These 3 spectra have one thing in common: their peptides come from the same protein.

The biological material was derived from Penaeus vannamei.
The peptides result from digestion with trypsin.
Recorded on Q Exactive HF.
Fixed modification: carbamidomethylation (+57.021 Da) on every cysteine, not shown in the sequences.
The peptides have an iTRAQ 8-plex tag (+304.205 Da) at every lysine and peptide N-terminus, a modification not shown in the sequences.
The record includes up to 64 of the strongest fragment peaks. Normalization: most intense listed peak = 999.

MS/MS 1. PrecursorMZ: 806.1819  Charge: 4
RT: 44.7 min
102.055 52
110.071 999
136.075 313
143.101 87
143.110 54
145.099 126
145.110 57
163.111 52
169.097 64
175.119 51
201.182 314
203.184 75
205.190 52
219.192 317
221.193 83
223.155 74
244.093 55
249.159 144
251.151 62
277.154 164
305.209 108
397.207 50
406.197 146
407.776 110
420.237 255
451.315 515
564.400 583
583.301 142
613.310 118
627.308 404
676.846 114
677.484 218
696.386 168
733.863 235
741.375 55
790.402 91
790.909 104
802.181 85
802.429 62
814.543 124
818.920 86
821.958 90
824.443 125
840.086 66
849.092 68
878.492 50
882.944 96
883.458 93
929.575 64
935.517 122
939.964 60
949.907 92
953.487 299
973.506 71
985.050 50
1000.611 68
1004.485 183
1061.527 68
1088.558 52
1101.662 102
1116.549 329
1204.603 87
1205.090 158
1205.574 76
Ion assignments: {"y1": 451.315, "y2": 564.400, "y3": 677.484, "y4": 814.543, "y4²⁺": 407.776, "y5": 929.575, "y6": 1000.611, "y7": 1101.662, "y12²⁺": 821.958, "y13²⁺": 878.492, "y14²⁺": 935.517, "y15²⁺": 985.050, "b1": 420.237, "b2": 583.301, "b3": 696.386, "b4": 824.443, "b5": 953.487, "b6": 1116.549, "b7²⁺": 627.308, "b8²⁺": 676.846, "b9²⁺": 733.863, "b10²⁺": 790.402, "b11²⁺": 818.920, "b12²⁺": 882.944, "b13²⁺": 939.964, "b14²⁺": 1004.485, "a6": 1088.558, "int. HI-CO": 223.155, "int. NE": 244.093, "int. YL-CO": 249.159, "int. HI": 251.151, "int. YL": 277.154, "Imm-E": 102.055, "Imm-H": 110.071, "Imm-Y": 136.075, "whole tag": 305.209, "b10²⁺ 13C": 790.909}
Putative IDs:
* DYLQEYHVNLGQNEITADHIIK (99%)

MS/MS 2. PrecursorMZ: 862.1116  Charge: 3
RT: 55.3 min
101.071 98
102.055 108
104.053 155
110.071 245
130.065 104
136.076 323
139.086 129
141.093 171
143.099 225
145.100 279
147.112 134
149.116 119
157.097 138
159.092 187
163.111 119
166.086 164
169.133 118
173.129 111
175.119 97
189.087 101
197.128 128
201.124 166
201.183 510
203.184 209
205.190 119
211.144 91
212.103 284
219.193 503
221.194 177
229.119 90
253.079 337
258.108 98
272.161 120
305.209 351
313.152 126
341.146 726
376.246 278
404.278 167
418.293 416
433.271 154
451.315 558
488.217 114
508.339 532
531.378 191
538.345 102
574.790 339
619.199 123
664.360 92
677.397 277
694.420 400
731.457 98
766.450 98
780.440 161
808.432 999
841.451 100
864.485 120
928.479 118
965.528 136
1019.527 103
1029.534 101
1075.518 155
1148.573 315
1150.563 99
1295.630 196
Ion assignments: {"y1": 451.315, "y2": 508.339, "y3": 694.420, "y4": 841.451, "y5": 928.479, "y6": 1029.534, "b1": 376.246, "b2": 433.271, "b4": 677.397, "b5": 808.432, "b7": 1019.527, "b8": 1148.573, "b9": 1295.630, "y5-CH4SO": 864.485, "y6-CH4SO": 965.528, "a5": 780.440, "int. PNE": 341.146, "int. PNEF": 488.217, "Imm-E": 102.055, "Imm-M": 104.053, "Imm-W": 159.092}
Putative IDs:
* AGPFMPNEFLFTSM[Oxidation]WGK (99%)

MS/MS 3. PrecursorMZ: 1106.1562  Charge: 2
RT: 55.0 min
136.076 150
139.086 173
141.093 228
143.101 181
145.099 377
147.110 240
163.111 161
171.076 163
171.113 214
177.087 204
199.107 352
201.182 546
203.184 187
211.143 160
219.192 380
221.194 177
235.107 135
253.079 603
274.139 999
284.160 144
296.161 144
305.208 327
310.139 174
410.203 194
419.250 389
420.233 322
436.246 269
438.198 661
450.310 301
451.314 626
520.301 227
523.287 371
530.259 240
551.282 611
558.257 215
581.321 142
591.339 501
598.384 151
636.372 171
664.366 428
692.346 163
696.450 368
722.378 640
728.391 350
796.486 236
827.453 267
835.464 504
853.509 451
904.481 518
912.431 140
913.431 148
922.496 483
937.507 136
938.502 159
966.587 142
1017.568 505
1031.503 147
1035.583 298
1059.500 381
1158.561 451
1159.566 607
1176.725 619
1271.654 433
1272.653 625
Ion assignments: {"y1": 451.314, "y2": 598.384, "y4": 796.486, "y5": 853.509, "y6": 966.587, "y8": 1176.725, "b1": 419.250, "b2": 520.301, "b3": 591.339, "b4": 722.378, "b5": 835.464, "b6": 922.496, "b7": 1035.583, "b6-H2O": 904.481, "b7-H2O": 1017.568}
Putative IDs:
* NTAMISIPLLGPTFK (99%)

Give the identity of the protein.
Beta-1,3-glucan-binding protein (P81182).

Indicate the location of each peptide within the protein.
DYLQEYHVNLGQNEITADHIIK (399-420), AGPFMPNEFLFTSMWGK (668-684), NTAMISIPLLGPTFK (775-789).

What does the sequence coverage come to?
Sequence coverage is 4% (54 of 1454 residues).